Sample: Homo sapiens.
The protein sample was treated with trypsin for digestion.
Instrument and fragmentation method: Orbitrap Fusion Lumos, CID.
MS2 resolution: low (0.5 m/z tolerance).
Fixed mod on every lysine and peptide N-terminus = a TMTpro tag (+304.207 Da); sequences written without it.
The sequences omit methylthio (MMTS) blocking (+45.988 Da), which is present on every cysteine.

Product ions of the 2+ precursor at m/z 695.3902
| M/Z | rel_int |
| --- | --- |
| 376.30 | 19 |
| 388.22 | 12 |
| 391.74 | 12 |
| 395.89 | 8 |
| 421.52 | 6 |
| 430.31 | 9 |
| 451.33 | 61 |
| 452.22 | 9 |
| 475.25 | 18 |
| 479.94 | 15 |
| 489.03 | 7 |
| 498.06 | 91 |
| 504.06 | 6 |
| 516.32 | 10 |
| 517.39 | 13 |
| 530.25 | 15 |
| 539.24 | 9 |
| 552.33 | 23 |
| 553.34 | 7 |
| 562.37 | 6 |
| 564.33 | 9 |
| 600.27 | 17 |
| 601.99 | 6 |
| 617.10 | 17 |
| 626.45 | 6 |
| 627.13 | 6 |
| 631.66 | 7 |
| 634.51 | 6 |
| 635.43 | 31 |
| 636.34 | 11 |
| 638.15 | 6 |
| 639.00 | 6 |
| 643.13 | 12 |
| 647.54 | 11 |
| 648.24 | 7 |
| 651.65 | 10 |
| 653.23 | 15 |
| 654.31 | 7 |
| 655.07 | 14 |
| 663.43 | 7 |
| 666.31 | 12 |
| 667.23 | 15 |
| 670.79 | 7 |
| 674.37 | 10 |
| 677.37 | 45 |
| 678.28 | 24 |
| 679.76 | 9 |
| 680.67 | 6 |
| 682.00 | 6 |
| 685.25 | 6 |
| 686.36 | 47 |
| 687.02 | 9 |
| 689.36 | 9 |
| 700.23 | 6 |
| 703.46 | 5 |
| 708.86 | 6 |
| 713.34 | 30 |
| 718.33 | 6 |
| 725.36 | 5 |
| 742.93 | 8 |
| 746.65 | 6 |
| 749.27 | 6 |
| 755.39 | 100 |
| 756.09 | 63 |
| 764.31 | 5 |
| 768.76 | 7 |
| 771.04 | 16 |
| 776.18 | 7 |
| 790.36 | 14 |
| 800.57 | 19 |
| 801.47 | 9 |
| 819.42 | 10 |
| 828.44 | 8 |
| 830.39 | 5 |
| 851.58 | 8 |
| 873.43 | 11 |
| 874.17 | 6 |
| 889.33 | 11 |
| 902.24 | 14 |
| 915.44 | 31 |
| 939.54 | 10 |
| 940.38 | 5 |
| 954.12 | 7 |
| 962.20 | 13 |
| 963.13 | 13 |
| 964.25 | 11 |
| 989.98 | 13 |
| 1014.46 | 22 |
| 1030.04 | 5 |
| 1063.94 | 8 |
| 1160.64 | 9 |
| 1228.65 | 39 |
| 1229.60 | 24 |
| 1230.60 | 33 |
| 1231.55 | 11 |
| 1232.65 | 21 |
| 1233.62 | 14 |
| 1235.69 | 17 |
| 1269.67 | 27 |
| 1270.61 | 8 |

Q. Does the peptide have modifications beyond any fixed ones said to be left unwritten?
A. Nope.

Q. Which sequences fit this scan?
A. {"AVSDICK": 0.99}

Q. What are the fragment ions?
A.
- y1, 451.33
- prec-H2O^2, 686.36
- b4, 677.37
- y5, 915.44
- y3, 713.34
- b4 isotope, 678.28
- y6, 1014.46
- b1, 376.30
- b2, 475.25
- y2, 600.27
- b5, 790.36
- b6, 939.54
- y1 isotope, 452.22
- y4, 828.44
- b3, 562.37
- b6 isotope, 940.38

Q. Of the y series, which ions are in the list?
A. y1, y2, y3, y4, y5 and y6.